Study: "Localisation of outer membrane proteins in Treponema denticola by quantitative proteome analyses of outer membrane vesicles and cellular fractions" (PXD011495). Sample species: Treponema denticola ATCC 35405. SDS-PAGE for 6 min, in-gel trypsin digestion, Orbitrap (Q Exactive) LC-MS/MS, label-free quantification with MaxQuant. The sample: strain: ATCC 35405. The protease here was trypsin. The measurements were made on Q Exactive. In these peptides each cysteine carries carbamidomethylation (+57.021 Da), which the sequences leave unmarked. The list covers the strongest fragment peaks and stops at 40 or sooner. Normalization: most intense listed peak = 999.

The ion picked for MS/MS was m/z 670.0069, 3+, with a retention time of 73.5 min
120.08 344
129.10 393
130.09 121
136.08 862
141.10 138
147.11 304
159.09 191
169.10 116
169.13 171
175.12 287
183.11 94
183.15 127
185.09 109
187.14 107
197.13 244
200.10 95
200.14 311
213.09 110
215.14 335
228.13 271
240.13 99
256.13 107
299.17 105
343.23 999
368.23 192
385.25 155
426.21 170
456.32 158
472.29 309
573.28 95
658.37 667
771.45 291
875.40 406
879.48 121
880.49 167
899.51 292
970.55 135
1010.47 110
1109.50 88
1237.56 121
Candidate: GRPDFSTNYAQIWSPIR (confidence 0.99)
Mods: none
Molecular formula: C91H134N26O26
Monoisotopic mass: 2006.9963 Da
Mass error: +1.3 ppm
Explained intensity: 55%
Backbone bonds with an ion: 10 of 16
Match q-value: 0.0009
Protein: Major outer sheath protein (TDE_0405, F7IWF6)
Residues: 134-150
Organism: Treponema denticola
Neutral mass: 2006.999 Da
Identified fragments:
- 175.12: y1
- 385.25: y3
- 472.29: y4
- 658.37: y5
- 771.45: y6
- 899.51: y7
- 970.55: y8
- 426.21: b4
- 573.28: b5
- 875.40: b8
- 1109.50: b10
- 1237.56: b11
- 368.23: y3-NH3
- 228.13: y4-NH3++
- 185.09: internal SP
- 200.10: internal AQ
- 213.09: internal PD
- 120.08: immonium F
- 136.08: immonium Y
- 159.09: immonium W